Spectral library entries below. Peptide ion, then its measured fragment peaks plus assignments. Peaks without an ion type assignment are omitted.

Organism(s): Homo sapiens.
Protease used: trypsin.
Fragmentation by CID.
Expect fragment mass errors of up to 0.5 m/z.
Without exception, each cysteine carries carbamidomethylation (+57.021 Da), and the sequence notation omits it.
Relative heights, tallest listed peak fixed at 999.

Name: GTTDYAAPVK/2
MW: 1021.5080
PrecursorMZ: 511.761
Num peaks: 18
343.28 455 y3
414.37 397 y4
415.41 89 y4 isotope
485.37 301 y5
486.38 119 y5 isotope
502.59 999 p-H2O++
538.22 183 b5
609.25 286 b6
610.30 80 b6 isotope
648.42 225 y6
649.45 90 y6 isotope
662.33 183 b7-H2O
680.34 406 b7
681.40 151 b7 isotope
763.48 136 y7
864.56 257 y8
865.45 84 y8 isotope
876.55 118 b9
Conf.: secure